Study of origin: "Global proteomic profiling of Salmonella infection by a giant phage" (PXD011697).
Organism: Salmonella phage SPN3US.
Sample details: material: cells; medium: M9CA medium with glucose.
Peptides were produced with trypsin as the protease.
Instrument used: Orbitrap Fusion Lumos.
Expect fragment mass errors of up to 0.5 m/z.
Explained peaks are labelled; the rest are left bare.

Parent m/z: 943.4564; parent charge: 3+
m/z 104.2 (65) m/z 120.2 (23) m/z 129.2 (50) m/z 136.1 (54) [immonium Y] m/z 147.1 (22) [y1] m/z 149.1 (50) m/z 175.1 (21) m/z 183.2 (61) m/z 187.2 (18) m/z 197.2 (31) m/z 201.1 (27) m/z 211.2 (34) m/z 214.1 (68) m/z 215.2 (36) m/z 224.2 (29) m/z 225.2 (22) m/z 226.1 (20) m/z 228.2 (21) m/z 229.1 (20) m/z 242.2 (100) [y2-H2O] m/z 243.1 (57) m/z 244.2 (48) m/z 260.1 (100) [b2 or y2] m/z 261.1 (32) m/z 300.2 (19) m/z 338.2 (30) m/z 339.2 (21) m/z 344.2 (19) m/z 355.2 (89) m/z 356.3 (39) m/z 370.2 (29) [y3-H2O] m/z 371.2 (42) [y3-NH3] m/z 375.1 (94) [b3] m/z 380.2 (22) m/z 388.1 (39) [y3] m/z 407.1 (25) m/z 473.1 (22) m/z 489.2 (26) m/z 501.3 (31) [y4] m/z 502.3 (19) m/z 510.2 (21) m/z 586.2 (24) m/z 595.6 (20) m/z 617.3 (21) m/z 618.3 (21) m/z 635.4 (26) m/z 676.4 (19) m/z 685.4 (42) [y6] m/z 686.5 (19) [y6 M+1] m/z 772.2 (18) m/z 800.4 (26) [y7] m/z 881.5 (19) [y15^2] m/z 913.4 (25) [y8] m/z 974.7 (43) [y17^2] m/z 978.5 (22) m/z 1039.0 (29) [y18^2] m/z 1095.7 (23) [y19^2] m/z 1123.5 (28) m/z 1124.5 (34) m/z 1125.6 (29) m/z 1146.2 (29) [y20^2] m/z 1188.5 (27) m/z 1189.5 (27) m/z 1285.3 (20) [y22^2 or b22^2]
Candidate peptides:
* MQDYTLEGEEGRDMM[+15.9949]LLDALIQLK - 50%
* MQDYTLEGEEGRDM[+15.9949]MLLDALIQLK - 45%
The doubt is over which residue is modified.
Neutral mass: 2827.347 Da